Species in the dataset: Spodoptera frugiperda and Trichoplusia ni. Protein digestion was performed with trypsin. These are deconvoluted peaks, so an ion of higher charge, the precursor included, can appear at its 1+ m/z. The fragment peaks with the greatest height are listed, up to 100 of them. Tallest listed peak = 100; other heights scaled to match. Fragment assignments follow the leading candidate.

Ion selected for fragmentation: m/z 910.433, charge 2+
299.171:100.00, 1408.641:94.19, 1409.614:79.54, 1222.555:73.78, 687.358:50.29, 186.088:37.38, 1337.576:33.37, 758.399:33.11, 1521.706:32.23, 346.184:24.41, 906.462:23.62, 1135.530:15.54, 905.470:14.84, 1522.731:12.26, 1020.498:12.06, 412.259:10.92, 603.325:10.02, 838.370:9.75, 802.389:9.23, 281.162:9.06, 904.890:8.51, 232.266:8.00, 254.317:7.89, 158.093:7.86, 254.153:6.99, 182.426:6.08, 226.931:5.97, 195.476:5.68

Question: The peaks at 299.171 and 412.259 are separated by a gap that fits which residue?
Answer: The interval measures 113.088 and matches leucine or isoleucine (L/I), residue mass 113.084.

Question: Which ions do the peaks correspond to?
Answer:
299.171 b3
1222.555 y12
687.358 y7
186.088 b2
1337.576 y13
758.399 y8
1521.706 y15
346.184 y4
1135.530 y11
905.470 y9
1020.498 y10
412.259 b4
281.162 b3-H2O
158.093 a2

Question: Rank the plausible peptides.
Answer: NALIADSDDFAPIMGGGR
Match confidence: 99%
Alternatives: none

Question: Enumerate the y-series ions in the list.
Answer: y4, y7, y8, y9, y10, y11, y12, y13 and y15.

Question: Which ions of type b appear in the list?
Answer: b2, b3 and b4.

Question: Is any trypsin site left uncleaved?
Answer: No missed cleavages.

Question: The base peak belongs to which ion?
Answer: The ion at m/z 299.171 is b3, corresponding to the first 3 residues (NAL), charge 1+.